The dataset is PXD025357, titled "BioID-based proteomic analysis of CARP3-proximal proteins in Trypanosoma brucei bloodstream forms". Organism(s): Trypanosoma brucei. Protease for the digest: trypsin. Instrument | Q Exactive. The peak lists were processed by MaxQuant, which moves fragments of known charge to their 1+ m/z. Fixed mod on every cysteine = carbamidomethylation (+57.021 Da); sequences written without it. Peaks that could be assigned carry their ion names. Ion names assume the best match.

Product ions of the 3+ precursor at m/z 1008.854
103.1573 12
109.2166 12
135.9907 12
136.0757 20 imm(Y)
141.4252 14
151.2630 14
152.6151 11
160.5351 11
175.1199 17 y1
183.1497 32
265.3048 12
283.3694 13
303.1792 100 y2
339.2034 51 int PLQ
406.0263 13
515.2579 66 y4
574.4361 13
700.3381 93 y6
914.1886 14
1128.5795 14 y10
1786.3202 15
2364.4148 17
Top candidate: ENPIYVVQNTADTPLQIIAMIGQPDQR
ID confidence: uncertain
Also possible: none
Measured neutral mass: 3023.540 Da